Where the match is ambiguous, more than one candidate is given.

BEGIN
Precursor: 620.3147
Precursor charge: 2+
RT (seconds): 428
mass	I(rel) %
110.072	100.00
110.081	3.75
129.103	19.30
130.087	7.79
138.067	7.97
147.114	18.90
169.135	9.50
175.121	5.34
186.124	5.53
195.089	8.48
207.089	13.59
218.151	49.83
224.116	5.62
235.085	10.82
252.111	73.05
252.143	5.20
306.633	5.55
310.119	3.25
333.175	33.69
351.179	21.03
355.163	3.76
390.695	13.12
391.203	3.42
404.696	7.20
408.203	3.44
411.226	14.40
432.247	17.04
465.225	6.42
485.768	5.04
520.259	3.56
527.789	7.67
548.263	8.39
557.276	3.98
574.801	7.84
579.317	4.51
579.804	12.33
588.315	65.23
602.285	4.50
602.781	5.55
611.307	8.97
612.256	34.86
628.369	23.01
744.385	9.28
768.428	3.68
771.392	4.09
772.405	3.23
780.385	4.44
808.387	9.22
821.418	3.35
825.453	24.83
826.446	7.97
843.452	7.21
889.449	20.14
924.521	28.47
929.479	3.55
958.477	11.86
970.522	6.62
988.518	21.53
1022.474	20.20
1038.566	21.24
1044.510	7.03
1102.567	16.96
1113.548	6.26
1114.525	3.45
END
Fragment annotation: {"y1 +K": 147.11, "y2 +A": 218.15, "y3 +D": 333.18, "y4 +V": 432.25, "y6 +PV": 628.37, "y9 +GGM(ox)": 889.45, "y10 +V": 988.52, "y11 +N": 1102.57, "b2 +HN": 252.11, "b3 +V": 351.18, "b4 +G": 408.20, "b5 +G": 465.23, "b6 +M(ox)": 612.26, "b6^2": 306.63, "b7^2 +P": 355.16, "b8 +V": 808.39, "b8^2": 404.70, "b10 +VD": 1022.47, "y1-H2O": 129.10, "y1-NH3": 130.09, "y8-CH4SO": 768.43, "y9-CH4SO": 825.45, "y10-CH4SO": 924.52, "y10-H2O": 970.52, "y11-CH4SO": 1038.57, "b2-NH3": 235.09, "b6-CH4SO": 548.26, "b8-CH4SO": 744.39, "b9-CH4SO": 843.45, "b10-CH4SO": 958.48, "a2": 224.12, "a8": 780.39, "parent-CH4SO^2": 588.32, "parent-H2O^2": 611.31, "int(PVVD)": 411.23, "Imm-H": 110.07}
Rank 1: HNVGGM(ox)PVVDAK (99%)
Mods: oxidation on M6
Molecular formula: C52H86N16O17S
Theoretical neutral mass: 1238.6078 Da
Precursor mass error: +5.7 ppm
Bonds covered: 11 of 11
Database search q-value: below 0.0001
Protein match: CBS domain-containing protein (C3Y92_01935, A0A4P6HHV2)
Neutral mass: 1238.615 Da
Order not fixed by the main ion series: none

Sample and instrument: Recorded for this sample: material: cells; genotype: wild type; treatment: electron donor: ethanol; dose: 20 mM; medium: sulfate basal medium with cobalt and vitamin B12; time: mid-exponential phase. Proteins were cut into peptides with trypsin. Precursors were fragmented using HCD; instrument: Orbitrap Exploris 480.